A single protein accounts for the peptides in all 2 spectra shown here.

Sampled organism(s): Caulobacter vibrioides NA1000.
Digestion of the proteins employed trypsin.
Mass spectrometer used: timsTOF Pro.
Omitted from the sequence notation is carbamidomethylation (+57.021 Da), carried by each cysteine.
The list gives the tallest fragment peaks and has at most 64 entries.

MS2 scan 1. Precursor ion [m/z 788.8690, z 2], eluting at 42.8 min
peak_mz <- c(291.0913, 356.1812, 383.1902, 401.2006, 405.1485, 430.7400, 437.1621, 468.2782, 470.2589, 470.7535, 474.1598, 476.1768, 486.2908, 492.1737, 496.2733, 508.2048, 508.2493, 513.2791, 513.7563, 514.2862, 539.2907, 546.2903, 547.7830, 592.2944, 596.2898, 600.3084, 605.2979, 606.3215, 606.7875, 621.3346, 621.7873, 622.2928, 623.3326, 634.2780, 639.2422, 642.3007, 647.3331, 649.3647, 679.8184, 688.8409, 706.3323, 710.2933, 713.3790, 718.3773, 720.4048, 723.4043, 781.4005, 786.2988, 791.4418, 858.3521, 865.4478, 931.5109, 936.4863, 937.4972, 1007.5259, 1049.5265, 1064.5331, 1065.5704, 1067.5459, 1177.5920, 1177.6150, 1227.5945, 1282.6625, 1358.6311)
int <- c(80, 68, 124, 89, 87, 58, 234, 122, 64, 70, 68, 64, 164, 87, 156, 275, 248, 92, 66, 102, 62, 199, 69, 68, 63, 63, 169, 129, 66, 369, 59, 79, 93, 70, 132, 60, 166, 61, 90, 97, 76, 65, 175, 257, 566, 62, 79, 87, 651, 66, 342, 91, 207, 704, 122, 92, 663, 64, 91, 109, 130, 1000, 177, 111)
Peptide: ALDHALVAFSSDMAE [0.99]
Matched peaks:
| m/z | ion |
|---|---|
| 786.2988 | y7 |
| 508.2493 | b5 |
| 621.3346 | b6 |
| 720.4048 | b7 |
| 791.4418 | b8 |
| 513.2791 | b10++ |
| 1227.5945 | b12 |
| 1358.6311 | b13 |
| 679.8184 | b13++ |
| 1007.5259 | b10-H2O |
| 547.7830 | b11-H2O++ |
| 605.2979 | b12-H2O++ |
| 706.3323 | b14-H2O++ |

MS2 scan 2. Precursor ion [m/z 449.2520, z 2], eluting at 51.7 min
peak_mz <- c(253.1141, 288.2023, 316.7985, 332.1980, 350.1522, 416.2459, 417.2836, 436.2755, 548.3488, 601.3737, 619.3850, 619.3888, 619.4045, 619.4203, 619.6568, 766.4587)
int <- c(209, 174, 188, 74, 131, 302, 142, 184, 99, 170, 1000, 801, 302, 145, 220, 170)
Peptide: MFALFLR [0.99]
Matched peaks:
| m/z | ion |
|---|---|
| 288.2023 | y2 |
| 548.3488 | y4 |
| 619.3888 | y5 |
| 766.4587 | y6 |
| 350.1522 | b3 |
| 332.1980 | int. FAL |

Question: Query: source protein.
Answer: Deoxyguanosinetriphosphate triphosphohydrolase-like protein (CCNA_02087, B8GX62).

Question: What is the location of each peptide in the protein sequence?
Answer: ALDHALVAFSSDMAE (290-304), MFALFLR (337-343).

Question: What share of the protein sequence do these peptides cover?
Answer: They account for 22 of the protein's 394 residues (6%).